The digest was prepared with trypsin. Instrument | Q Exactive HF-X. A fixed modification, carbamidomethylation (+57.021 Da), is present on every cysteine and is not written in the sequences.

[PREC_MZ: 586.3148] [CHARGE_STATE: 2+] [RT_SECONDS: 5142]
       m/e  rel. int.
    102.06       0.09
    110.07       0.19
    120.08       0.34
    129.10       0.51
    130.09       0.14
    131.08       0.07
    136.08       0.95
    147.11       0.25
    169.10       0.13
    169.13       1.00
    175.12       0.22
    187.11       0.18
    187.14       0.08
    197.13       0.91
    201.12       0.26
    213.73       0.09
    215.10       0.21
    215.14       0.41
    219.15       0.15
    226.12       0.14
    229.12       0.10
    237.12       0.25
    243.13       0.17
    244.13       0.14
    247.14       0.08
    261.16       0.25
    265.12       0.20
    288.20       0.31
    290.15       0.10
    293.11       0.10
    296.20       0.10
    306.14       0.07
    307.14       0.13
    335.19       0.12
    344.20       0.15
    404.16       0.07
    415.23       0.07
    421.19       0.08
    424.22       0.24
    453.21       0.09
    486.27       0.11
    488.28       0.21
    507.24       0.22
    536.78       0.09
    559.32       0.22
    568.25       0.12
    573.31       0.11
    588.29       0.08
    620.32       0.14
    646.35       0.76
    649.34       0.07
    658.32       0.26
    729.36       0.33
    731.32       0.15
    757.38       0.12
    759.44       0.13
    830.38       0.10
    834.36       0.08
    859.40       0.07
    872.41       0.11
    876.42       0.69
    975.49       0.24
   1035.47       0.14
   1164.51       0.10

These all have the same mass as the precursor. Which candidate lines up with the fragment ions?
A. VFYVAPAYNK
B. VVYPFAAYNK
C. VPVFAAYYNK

C, peptide VPVFAAYYNK. b and y ions matched in the spectrum: 5 for A, 4 for B and 10 for C.

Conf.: 0.90
Fragment ions: 147.11: y1, 261.16: y2, 424.22: y3, 658.32: y5, 729.36: y6, 876.42: y7, 975.49: y8, 536.78: y9(2+), 197.13: b2, 296.20: b3, 129.10: y1-18, 130.09: y1-17, 244.13: y2-17, 859.40: y7-17, 169.13: a2, 219.15: int(VF-28), 247.14: int(VF), 290.15: int(FAA), 306.14: int(AAY), 344.20: int(PVF), 415.23: int(PVFA), 453.21: int(FAAY), 486.27: int(PVFAA), 120.08: Imm-F, 136.08: Imm-Y